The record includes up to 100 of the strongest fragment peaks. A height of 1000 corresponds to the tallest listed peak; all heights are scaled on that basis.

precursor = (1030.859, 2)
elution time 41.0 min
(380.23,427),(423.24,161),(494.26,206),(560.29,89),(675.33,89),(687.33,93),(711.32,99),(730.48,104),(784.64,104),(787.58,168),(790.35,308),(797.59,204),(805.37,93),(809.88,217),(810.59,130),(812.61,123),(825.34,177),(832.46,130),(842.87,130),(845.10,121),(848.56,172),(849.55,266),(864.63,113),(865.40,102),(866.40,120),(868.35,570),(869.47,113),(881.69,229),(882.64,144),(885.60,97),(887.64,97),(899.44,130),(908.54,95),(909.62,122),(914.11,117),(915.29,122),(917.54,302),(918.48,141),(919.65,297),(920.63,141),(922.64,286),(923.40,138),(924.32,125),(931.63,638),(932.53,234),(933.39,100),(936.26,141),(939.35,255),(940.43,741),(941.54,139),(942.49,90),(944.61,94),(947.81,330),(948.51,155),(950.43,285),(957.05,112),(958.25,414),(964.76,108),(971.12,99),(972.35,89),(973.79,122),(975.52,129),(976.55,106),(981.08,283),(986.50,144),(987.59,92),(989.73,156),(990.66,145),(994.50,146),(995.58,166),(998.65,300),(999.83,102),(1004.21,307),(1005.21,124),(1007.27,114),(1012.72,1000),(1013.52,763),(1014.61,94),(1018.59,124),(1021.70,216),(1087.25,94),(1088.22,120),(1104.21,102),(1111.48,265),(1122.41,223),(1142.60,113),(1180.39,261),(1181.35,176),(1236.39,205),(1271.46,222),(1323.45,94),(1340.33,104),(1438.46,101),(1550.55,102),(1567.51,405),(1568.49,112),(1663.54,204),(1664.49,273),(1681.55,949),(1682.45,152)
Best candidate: LC[Carbamidomethyl]DGDNDC[Carbamidomethyl]GDNSDENPTY [secure, 99%]
Molecular formula: C78H113N23O39S2
Calculated monoisotopic mass: 2059.7007 Da
Matched intensity: 24%
Bond coverage: 10 of 17
Protein: Low-density lipoprotein receptor-related protein 2 (LRP2, P98164)
Position in protein: 2841-2858
Taxon: Homo sapiens
Precursor neutral mass: 2059.703 Da
Explained peaks:
1681.55 b15
380.23 y3
1567.51 b14
790.35 b7
950.43 b8
1111.48 y10
939.35 y8
1122.41 b10
1271.46 y11
494.26 y4
1236.39 b11
1663.54 b15-H2O
825.34 y7
1682.45 b15 isotope
1007.27 b9
1568.49 b14 isotope
1550.55 b14-NH3
1438.46 b13
1323.45 b12
675.33 b6

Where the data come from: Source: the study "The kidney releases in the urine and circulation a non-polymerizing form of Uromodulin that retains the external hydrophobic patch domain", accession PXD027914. The analysed material came from Homo sapiens. Conditions of this sample: method: Orbitrap Fusion Lumos, chymotrypsin digest, CID. Cleaved with chymotrypsin. Tandem mass spectra were obtained by CID. Fragment m/z values are accurate only to about 0.5.